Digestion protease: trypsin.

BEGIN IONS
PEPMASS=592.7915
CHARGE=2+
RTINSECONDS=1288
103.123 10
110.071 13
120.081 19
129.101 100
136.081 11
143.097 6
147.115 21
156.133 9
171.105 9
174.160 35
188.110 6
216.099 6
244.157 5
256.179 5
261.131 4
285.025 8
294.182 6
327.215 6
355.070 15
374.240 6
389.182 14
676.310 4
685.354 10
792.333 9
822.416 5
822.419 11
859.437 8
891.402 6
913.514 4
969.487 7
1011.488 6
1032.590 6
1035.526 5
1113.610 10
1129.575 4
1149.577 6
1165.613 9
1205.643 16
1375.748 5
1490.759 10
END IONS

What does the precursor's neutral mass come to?
1183.568 Da, found by subtracting 1.00728 from the m/z and multiplying the difference by 2.

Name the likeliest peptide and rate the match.
  NTFHYEVFK (almost certain, 99%)

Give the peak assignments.
| m/z | ion |
|---|---|
| 147.115 | y1 +K |
| 294.182 | y2 +F |
| 685.354 | y5 +YEV |
| 822.416 | y6 +H |
| 969.487 | y7 +F |
| 216.099 | b2 +NT |
| 792.333 | b6 |
| 891.402 | b7 +V |
| 129.101 | y1-H2O |
| 110.071 | imm H |
| 120.081 | imm F |

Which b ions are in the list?
b2, b6 and b7.

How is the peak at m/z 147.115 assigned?
It is y1 at m/z 147.115: the last residue (K), charge 1+.